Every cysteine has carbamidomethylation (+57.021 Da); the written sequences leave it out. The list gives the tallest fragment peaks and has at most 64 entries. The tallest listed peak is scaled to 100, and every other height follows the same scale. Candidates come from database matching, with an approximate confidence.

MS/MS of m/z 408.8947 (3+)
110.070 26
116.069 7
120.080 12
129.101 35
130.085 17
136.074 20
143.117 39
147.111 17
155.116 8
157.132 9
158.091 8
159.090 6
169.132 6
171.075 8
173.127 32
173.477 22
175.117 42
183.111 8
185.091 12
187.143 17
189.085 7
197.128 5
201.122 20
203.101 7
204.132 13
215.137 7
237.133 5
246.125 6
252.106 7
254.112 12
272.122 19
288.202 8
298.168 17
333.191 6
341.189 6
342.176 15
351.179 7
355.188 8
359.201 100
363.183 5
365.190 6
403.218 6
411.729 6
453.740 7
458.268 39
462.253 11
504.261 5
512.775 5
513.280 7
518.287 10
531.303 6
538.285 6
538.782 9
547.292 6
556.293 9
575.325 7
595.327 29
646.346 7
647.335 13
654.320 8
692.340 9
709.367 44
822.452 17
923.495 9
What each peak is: 359.20 [y3+] | 709.37 [y6+] | 175.12 [y1+] | 458.27 [y4+] | 173.13 [a2+] | 595.33 [y5+] | 110.07 [immonium H] | 201.12 [b2+] | 822.45 [y7+] | 187.14 [internal TL-CO] | 298.17 [y5++] | 342.18 [y3-NH3+] | 185.09 [internal PS] | 462.25 [y8++] | 692.34 [y6-NH3+] | 556.29 [y10++] | 923.50 [y8+] | 171.08 [internal ST-H2O] | 355.19 [y6++] | 183.11 [b2-H2O+] | 158.09 [y1-NH3+] | 215.14 [internal TL] | 252.11 [internal NH] | 453.74 [y8-NH3++] | 513.28 [y9++ iso1] | 203.10 [internal TT] | 189.09 [internal ST] | 341.19 [y3-H2O+] | 411.73 [y7++] | 403.22 [b4+] | 547.29 [y10-H2O++] | 169.13 [internal VP-CO] | 365.19 [internal LNH] | 512.78 [y9++] | 197.13 [internal VP] | 504.26 [y9-NH3++] | 237.13 [internal HV]
Assignment: LSTTLNHVPSR 99%
Modified residues: none
Elemental formula: C52H89N17O17
Calculated mass: 1223.6622 Da
Precursor mass error: +0.0 ppm
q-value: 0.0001
Neutral mass: 1223.662 Da

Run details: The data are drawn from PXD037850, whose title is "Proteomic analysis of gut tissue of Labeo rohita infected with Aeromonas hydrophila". Organism: Labeo rohita. Sample details: material: intestine tissue; treatment: vehicle (PBS injection); time: 48 hours post infection. The protease used was trypsin. These are HCD spectra acquired on Orbitrap Fusion.